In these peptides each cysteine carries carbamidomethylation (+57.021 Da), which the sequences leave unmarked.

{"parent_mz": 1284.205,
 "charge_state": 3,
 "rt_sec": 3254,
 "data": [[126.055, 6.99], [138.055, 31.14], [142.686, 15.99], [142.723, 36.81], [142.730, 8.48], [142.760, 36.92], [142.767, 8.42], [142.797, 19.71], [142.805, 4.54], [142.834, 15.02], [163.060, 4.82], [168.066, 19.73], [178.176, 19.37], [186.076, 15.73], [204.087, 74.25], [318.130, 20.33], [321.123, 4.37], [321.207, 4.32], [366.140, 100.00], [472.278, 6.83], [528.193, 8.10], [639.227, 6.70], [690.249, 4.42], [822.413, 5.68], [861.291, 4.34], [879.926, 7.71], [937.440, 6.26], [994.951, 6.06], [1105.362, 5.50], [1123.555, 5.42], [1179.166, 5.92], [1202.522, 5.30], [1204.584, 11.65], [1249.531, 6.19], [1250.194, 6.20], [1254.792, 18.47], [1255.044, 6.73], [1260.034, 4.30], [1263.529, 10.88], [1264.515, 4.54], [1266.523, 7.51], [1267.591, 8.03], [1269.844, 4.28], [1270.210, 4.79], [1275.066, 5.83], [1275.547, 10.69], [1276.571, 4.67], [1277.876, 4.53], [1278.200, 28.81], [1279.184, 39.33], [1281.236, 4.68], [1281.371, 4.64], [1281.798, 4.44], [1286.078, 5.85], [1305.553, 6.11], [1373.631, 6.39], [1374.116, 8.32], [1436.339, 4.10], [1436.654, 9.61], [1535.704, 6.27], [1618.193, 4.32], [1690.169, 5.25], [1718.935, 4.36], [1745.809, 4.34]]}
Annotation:
472.278  y4
822.413  y14++
879.926  y15++
937.440  y16++
994.951  y17++
1202.522  y20++
1260.034  y21++
1373.631  y23++
1179.166  y30+++
861.291  b7
1105.362  b9
1690.169  b28++
1278.200  precursor-H2O+++
Peptide matches:
* WEGEDEDEDVKDNWDDDDDENKEEAEVKPEVK, probable
PTMs: none; Elemental formula: C160H232N40O71; Calculated mass: 3849.5773 Da; Matched intensity: 12%; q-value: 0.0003; Neutral mass: 3849.593 Da

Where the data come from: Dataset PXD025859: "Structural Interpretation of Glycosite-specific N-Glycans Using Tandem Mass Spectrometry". The sample: organism: Mus musculus; material: brain; treatment: sialidase. The proteins underwent trypsin digestion. MS2 spectra: HCD, acquired on Orbitrap Fusion Lumos.